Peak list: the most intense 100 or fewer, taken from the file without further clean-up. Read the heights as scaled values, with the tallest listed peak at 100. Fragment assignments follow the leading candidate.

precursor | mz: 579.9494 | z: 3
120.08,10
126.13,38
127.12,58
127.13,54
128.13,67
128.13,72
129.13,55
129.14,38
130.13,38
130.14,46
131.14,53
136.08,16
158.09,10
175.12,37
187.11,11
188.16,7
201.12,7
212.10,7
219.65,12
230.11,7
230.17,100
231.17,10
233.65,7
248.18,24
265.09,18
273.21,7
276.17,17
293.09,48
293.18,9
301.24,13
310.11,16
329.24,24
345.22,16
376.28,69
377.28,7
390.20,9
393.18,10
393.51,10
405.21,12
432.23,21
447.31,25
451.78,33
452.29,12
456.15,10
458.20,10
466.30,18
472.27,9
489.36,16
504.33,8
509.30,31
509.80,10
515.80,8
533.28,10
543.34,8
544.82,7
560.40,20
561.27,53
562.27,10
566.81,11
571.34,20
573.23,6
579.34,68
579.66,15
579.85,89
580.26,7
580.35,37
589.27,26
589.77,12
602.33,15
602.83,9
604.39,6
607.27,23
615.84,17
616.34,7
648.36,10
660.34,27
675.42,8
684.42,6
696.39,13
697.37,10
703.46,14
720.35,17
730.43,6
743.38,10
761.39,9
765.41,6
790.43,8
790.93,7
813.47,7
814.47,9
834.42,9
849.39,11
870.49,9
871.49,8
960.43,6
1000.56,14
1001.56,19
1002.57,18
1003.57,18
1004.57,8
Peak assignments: 126.13 (reporter ion); 127.12 (reporter ion); 127.13 (reporter ion); 128.13 (reporter ion); 128.13 (reporter ion); 129.13 (reporter ion); 129.14 (reporter ion); 130.13 (reporter ion); 130.14 (reporter ion); 131.14 (reporter ion); 158.09 (y(1)-NH3+); 175.12 (y(1)+); 230.17 (intact tag); 231.17 (intact tag 13C); 276.17 (y(2)+); 405.21 (y(3)+); 432.23 (b(2)+); 533.28 (a(3)+); 561.27 (b(3)+); 562.27 (b(3)+ 13C); 589.27 (y(5)-H2O+); 607.27 (y(5)+); 660.34 (b(4)+); 720.35 (y(6)+); 743.38 (b(5)-H2O+); 761.39 (b(5)+); 849.39 (y(7)+); 960.43 (y(8)-NH3+)
Proposed peptides: {"(+229.16)-SDEVTQEISDETR": 0.99}
Modifications: a TMT 6/10/11-plex tag on the N-terminus | Calculated mass: 1736.8267 Da | Precursor mass error: -0.2 ppm | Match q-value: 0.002 | Protein match: Mitogen-activated protein kinase kinase kinase kinase 5 (MAP4K5, Q9Y4K4) | Organism: Homo sapiens | Observed mass: 1736.826 Da | Order not shown by the fragments: S1-D2, S9-D10

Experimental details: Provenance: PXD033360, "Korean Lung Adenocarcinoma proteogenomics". The sample was prepared from Homo sapiens. The sample: material: lung tissue; clinical group: never-smoker lung adenocarcinoma without EGFR or ALK alteration; extract: tryptic peptides, high-pH reversed-phase fraction, global proteome; fraction: 16. The digestion used trypsin. The peptide ions were fragmented by HCD; the mass spectrometer was Q Exactive.